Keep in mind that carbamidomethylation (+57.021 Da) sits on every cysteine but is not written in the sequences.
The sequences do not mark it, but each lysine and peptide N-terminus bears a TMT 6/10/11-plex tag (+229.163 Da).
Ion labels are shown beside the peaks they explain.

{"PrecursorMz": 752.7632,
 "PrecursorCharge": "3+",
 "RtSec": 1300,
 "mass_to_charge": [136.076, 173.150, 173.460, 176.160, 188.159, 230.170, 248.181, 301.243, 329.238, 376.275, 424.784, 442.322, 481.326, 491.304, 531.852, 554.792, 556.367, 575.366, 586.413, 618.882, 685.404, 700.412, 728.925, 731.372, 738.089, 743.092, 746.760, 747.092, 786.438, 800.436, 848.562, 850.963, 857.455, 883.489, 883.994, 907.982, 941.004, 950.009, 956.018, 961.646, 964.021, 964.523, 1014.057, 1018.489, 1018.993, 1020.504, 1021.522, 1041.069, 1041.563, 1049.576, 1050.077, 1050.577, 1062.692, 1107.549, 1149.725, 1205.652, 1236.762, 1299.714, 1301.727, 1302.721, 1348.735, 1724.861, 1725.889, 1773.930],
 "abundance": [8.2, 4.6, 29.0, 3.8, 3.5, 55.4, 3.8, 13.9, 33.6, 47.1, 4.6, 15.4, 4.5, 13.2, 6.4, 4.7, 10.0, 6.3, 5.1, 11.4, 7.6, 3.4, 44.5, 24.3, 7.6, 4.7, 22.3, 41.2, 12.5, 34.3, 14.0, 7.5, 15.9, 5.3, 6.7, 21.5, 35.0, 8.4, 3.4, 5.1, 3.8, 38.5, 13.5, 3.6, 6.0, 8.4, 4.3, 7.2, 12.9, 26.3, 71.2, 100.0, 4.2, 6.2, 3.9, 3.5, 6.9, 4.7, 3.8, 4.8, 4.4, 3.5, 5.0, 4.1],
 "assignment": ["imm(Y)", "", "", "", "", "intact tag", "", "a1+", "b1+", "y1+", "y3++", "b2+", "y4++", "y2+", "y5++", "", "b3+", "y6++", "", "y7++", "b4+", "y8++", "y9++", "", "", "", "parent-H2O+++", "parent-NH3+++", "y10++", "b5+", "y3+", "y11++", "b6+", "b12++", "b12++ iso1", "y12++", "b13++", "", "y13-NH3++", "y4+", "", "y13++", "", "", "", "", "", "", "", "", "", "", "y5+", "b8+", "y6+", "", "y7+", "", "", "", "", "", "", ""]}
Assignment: VLNEDGYSSTIKDK - firm
Calculated monoisotopic mass: 2255.2618 Da
Error: +2.7 ppm
Share of listed intensity explained: 59%
Species: Homo sapiens

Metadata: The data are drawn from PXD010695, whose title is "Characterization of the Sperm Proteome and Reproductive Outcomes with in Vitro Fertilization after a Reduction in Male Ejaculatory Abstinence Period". organism=Homo sapiens. Sample details: material: sperm from semen; clinical group: normal. Proteins were cut into peptides with trypsin. The instrument was Orbitrap Fusion, and the fragmentation method was HCD.